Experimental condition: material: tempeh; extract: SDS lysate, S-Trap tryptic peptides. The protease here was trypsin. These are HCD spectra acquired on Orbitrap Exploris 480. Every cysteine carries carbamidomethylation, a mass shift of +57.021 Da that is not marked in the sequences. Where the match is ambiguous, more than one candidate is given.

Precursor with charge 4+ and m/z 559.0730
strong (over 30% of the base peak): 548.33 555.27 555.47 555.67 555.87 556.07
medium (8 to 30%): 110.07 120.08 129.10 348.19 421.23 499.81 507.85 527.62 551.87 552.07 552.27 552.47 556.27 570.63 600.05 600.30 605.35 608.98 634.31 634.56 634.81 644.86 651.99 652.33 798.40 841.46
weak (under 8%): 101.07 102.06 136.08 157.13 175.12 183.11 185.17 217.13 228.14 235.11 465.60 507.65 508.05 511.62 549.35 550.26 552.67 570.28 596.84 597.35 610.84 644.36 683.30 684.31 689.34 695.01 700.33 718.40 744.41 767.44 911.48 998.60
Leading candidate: VLQNDIDLLNPPVELEKRK (confidence 0.90)
Modifications: none; Chemical formula: C99H169N27O31; Mass error: +6.8 ppm; Intensity explained: 16%; Bond coverage: 6 of 18; Neutral mass: 2232.263 Da
Fragment matches:
ion	m/z
Q immonium	101.07
E immonium	102.06
y1-H2O+	129.10
a2+	185.17
y8++	499.81
y9++	548.33
b5+	570.28
y10-NH3++	596.84
y10++	605.35
y13-NH3++	767.44
b7+	798.40
b8+	911.48
y8+	998.60